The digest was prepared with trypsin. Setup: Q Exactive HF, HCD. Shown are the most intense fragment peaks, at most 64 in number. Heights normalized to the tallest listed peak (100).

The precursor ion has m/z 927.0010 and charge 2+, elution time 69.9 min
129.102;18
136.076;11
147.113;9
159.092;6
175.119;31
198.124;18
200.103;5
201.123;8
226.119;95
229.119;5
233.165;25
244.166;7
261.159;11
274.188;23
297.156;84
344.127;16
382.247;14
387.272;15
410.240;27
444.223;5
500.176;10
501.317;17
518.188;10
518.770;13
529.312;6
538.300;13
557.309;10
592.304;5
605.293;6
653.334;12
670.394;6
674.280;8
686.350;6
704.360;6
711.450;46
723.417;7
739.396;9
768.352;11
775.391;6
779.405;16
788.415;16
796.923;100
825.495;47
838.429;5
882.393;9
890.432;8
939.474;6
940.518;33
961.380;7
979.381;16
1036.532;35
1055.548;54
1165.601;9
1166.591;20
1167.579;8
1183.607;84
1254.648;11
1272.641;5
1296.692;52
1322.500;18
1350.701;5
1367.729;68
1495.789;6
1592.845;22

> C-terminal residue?
Arginine, symbol R.

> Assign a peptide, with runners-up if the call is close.
FLPQALQDDNPLNIVR [secure]

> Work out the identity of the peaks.
y14^2: 796.923
int PQ: 226.119
int PQA: 297.156
y10: 1183.607
y12: 1367.729
y9: 1055.548
y11: 1296.692
y7: 825.495
y6: 711.450
y8: 940.518
y1: 175.119
int LPQA: 410.240
a2: 233.165
y2: 274.188
y14: 1592.845
y10-NH3: 1166.591
int PQ-CO: 198.124
y4: 501.317
y14-NH3^2: 788.415
y3: 387.272
int PQALQ: 538.300
b2: 261.159
b5: 557.309
y10-H2O: 1165.601
y13-H2O^2: 739.396
y13: 1495.789
b6: 670.394
a5: 529.312
y10^2: 592.304
int QA: 200.103
y12-NH3: 1350.701

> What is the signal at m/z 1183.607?
What appears at m/z 1183.607 is y10, namely the last 10 residues (QDDNPLNIVR), charge 1+.

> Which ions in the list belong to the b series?
b2, b5 and b6.

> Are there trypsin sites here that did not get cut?
None.